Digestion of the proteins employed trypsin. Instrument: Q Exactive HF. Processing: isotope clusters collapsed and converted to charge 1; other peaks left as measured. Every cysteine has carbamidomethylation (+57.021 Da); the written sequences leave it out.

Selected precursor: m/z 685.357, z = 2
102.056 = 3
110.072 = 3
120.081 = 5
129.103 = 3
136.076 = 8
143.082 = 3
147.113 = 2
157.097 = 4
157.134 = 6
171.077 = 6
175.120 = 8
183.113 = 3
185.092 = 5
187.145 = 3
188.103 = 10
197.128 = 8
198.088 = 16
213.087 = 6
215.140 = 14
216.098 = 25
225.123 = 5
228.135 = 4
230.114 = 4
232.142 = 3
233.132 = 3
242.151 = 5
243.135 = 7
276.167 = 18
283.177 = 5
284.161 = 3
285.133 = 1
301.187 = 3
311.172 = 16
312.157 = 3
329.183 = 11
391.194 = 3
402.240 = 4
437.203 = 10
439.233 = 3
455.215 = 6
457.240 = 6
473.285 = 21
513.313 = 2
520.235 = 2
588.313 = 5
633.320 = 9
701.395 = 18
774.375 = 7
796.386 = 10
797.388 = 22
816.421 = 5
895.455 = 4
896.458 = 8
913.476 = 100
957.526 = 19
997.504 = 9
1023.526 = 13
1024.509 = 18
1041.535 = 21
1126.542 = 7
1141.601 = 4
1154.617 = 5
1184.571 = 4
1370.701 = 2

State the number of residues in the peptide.
The peptide is 12 residues long.

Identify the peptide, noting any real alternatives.
1) NTIQPDLDALNR, 99%

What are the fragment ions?
* 175.120 = y1
* 473.285 = y4
* 588.313 = y5
* 701.395 = y6
* 816.421 = y7
* 913.476 = y8
* 1041.535 = y9
* 1154.617 = y10
* 216.098 = b2
* 329.183 = b3
* 457.240 = b4
* 1023.526 = y9-H2O
* 1024.509 = y9-NH3
* 198.088 = b2-H2O
* 311.172 = b3-H2O
* 312.157 = b3-NH3
* 439.233 = b4-H2O
* 188.103 = a2
* 301.187 = a3
* 185.092 = PD-CO internal
* 187.145 = TI-CO internal
* 197.128 = TI-H2O internal
* 213.087 = PD internal
* 215.140 = TI internal
* 228.135 = LN internal
* 242.151 = IQ internal

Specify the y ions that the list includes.
y1, y4, y5, y6, y7, y8, y9 and y10.

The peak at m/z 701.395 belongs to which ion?
m/z 701.395 is y6: the last 6 residues (LDALNR), charge 1+.

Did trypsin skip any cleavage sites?
Missed cleavages: none.